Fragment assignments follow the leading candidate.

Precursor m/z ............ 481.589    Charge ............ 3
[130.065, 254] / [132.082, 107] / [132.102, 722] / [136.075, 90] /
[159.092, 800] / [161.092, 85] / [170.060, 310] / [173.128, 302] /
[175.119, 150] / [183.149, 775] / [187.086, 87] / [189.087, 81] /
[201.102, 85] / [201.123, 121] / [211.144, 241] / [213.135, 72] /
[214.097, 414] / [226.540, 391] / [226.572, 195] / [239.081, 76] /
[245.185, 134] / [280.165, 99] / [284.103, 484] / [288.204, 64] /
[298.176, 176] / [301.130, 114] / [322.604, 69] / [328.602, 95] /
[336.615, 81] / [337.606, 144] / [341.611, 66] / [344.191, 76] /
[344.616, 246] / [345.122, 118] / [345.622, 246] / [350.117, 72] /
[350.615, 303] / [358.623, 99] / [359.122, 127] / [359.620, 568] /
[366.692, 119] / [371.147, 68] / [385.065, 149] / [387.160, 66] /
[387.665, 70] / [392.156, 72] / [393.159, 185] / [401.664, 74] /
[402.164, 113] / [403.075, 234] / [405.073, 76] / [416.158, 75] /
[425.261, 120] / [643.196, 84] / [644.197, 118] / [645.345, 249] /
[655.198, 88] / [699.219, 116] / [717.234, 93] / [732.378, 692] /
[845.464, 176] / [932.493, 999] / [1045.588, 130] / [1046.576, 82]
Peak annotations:
175.119 y1+
288.204 y2+
425.261 y3+
213.135 y3++
645.345 y5+
732.378 y6+
366.692 y6++
845.464 y7+
932.493 y8+
1045.588 y9+
301.130 b2+
284.103 b2-NH3+
280.165 int PIS-H2O
298.176 int PIS
136.075 Y immonium
159.092 W immonium
What it could be:
1) WNPISISGYHIR, probability 0.99
Theoretical neutral mass: 1441.7466 Da
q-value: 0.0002
Protein: Methylmalonyl-CoA mutase (CBS1_07760, A0ABX5QT30)
Organism: Fervidobacterium changbaicum
Observed mass: 1441.745 Da
Residues whose order the peaks leave open: W1-N2, G8-Y9

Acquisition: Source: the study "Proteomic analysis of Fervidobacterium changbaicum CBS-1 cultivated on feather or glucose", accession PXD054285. Material from Fervidobacterium changbaicum was analysed. Recorded for this sample: strain: CBS-1; genome: CP026721. The peptides result from digestion with trypsin. Data acquired on Orbitrap Exploris 480.